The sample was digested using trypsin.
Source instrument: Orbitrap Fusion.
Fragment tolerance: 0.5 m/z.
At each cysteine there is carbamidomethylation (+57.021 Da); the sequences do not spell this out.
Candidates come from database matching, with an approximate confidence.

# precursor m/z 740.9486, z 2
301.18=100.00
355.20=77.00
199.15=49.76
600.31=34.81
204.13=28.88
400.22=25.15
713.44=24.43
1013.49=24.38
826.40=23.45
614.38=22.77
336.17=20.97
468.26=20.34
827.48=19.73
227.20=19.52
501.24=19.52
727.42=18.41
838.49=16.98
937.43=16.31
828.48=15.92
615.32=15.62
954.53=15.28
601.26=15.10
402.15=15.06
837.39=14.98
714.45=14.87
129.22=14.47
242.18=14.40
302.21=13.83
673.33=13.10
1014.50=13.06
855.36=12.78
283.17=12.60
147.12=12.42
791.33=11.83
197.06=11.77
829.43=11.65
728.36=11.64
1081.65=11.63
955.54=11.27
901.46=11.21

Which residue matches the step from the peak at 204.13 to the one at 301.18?
Gap: 97.05 | Match: proline (P) | Residue mass: 97.05

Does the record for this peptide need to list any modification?
No, there is none to report.

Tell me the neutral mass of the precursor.
Result 1479.883 Da; calc: (m/z − 1.00728) × 2.

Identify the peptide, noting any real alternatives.
LIQILTYHVVPGK, confident, 99%

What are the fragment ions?
147.12 y1, 199.15 a2, 204.13 y2, 227.20 b2, 283.17 y3-18, 301.18 y3, 355.20 b3, 400.22 y4, 468.26 b4, 954.53 a8, 1013.49 y9, 1014.50 y9 isotope, 1081.65 b9

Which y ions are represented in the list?
y1, y2, y3, y4 and y9.

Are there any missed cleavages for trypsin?
There are none.

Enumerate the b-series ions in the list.
b2, b3, b4 and b9.